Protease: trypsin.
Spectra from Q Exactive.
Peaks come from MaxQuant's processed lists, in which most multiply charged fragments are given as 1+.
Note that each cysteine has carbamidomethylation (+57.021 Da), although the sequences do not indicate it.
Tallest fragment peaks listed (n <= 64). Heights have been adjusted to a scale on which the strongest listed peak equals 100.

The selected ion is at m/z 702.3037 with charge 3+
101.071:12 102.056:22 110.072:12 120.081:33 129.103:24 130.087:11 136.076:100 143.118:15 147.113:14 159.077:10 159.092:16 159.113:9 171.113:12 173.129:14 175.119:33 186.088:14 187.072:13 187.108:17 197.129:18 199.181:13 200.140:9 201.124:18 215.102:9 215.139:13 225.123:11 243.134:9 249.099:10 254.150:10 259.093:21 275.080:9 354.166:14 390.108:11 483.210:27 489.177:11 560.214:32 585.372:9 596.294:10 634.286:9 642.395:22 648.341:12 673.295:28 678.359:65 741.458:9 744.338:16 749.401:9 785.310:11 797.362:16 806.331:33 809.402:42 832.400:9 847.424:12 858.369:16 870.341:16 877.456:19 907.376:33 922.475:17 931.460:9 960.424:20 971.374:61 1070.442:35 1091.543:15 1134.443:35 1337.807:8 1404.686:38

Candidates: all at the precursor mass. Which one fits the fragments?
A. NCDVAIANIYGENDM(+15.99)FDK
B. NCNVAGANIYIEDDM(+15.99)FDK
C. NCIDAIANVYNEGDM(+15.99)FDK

It is A, NCDVAIANIYGENDM(+15.99)FDK.

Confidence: 99%
Fragment matches:
immonium E: 102.06
immonium F: 120.08
y1-H2O: 129.10
y1-NH3: 130.09
immonium Y: 136.08
y1: 147.11
b2: 275.08
b3: 390.11
b4: 489.18
b5: 560.21
b6: 673.30
b7: 744.34
y6: 785.31
b8: 858.37
y8-CH4SO: 907.38
y8: 971.37
y9-CH4SO: 1070.44
y9: 1134.44